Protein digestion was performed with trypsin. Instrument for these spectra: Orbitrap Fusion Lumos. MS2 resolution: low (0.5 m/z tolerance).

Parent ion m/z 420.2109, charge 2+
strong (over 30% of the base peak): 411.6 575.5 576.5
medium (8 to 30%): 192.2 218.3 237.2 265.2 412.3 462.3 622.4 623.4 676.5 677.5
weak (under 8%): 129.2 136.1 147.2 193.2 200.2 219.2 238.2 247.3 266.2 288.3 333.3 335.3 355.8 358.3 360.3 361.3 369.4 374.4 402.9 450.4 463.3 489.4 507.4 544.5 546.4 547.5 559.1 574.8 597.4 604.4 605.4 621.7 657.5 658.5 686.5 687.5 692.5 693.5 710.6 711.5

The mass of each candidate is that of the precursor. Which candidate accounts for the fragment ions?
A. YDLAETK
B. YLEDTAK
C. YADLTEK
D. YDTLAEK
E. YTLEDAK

E
Compare the matched b and y ions: 4 for A, 5 for B, 5 for C, 3 for D and 11 for E.

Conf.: 99%
What each peak is:
  218.3 y2
  237.2 a2
  265.2 b2
  333.3 y3
  360.3 b3-H2O
  361.3 b3-H2O iso1
  411.6 precursor-H2O(2+)
  462.3 y4
  463.3 y4 iso1
  575.5 y5
  576.5 y5 iso1
  604.4 b5-H2O
  622.4 b5
  623.4 b5 iso1
  676.5 y6
  677.5 y6 iso1